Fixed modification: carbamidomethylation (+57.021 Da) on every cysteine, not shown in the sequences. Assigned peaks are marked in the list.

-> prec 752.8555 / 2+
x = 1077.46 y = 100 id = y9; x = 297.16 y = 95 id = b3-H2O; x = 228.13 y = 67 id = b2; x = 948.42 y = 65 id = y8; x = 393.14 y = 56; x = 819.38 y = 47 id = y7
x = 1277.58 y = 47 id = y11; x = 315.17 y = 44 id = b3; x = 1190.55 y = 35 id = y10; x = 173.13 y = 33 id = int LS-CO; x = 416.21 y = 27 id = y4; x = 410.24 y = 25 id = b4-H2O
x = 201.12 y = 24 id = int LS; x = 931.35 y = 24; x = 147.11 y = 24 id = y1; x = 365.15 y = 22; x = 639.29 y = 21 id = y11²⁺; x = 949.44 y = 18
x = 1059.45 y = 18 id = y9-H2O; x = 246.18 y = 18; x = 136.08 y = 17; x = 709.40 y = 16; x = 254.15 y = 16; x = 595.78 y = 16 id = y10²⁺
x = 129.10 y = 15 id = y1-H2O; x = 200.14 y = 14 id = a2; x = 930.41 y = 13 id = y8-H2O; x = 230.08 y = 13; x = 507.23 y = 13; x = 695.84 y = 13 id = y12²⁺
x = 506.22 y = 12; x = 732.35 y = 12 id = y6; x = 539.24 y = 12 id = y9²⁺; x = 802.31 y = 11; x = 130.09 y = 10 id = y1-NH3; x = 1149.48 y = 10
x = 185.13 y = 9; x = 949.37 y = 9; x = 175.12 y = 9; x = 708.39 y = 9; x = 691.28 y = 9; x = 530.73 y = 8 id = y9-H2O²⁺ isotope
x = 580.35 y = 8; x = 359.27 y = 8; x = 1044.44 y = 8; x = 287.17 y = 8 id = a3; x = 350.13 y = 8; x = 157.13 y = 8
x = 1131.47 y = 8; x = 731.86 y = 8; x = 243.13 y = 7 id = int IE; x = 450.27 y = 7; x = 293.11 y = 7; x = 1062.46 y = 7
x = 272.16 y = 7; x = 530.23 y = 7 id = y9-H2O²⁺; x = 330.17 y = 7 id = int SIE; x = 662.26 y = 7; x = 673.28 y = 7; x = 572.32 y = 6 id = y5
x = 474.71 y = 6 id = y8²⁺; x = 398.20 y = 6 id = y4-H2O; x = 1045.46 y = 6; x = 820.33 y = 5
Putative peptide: (+43.01)-ALSIEESCRPGDK
ID confidence: very high
Runners-up: nothing close
Precursor mass error: -1.5 ppm | Share of listed intensity explained: 68% | Bond coverage: 10 of 12 | Source protein: Succinate dehydrogenase [ubiquinone] flavoprotein subunit, mitochondrial (SDHA, P31040) | Neutral mass: 1503.696 Da | Order not fixed by the main ion series: P10-D12

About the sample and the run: Material from Homo sapiens was analysed. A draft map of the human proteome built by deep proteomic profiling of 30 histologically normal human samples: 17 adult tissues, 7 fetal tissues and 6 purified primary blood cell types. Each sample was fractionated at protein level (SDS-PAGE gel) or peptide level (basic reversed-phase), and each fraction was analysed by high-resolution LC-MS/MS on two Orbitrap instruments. Sample details: clinical group: histologically normal; time: adult; material: monocytes; extract: basic reversed-phase peptide fractionation; method: basic reversed-phase fractionation, LTQ Orbitrap Elite; fraction: 27. The data were collected using HCD fragmentation.